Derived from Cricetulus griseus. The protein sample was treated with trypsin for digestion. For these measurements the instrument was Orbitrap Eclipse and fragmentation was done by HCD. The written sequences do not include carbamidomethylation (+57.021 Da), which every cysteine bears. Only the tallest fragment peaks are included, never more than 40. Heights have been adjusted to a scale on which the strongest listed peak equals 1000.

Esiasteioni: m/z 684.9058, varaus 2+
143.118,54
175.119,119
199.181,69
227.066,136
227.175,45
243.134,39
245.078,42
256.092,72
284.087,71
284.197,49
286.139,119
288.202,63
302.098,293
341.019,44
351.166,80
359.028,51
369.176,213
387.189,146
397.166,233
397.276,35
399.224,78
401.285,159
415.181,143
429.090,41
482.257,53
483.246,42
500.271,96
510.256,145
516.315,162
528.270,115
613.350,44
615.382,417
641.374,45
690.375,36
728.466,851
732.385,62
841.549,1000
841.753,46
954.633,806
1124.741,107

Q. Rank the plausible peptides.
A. EDGLLLLVDLIR
Reliability: 0.99

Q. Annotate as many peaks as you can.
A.
175.12	y1 +R
288.20	y2 +I
401.29	y3 +L
516.32	y4 +D
615.38	y5 +V
728.47	y6 +L
841.55	y7 +L
954.63	y8 +L
1124.74	y10 +GL
245.08	b2 +ED
302.10	b3 +G
415.18	b4 +L
528.27	b5 +L
227.07	b2-H2O
284.09	b3-H2O
397.17	b4-H2O
510.26	b5-H2O
387.19	a4
500.27	a5
199.18	int(LL-CO)
227.18	int(LL)
284.20	int(GLL)
286.14	int(DGL)
399.22	int(DGLL)

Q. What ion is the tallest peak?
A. The m/z 841.549 peak is y7, meaning the last 7 residues (LLVDLIR), charge 1+.

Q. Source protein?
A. Polynucleotide 5'-hydroxyl-kinase NOL9 (A0A8C2QN95), residues 552 to 563; the same sequence is also encoded elsewhere (other genes: 2).

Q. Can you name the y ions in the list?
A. y1, y2, y3, y4, y5, y6, y7, y8 and y10.